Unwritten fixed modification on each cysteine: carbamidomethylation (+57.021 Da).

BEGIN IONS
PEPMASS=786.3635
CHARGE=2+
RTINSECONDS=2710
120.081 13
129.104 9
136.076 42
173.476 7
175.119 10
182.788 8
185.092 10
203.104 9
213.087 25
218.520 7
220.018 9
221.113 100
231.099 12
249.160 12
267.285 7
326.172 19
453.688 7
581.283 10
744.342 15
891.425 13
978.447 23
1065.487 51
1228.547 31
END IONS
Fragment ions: 175.12 y1, 581.28 y4, 744.34 y5, 891.43 y6, 978.45 y7, 1065.49 y8, 1228.55 y9, 231.10 b2, 213.09 b2-H2O, 326.17 b3-H2O, 203.10 a2, 120.08 F immonium, 136.08 Y immonium
Possible identities:
1. ETIYSSFYQMFR, 0.99
PTMs: none
Formula: C73H102N16O21S
Explained intensity: 61%
Backbone bonds with an ion: 8 of 11
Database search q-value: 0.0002
Neutral mass: 1570.712 Da
Residues the ladder does not order: E1-T2, Q9-F11

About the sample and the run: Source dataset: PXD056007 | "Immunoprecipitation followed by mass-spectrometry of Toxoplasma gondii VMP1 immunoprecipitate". Taxonomy: Toxoplasma gondii RH. The sample: strain: RH TIR1; material: tachyzoites grown in human foreskin fibroblasts; genotype: VMP1 auxin-inducible degron, HA-tagged; treatment: no auxin (IAA); time: 48 h post-infection; extract: anti-HA immunoprecipitate. Proteolytic enzyme: trypsin. Data were collected with HCD fragmentation on Q Exactive HF.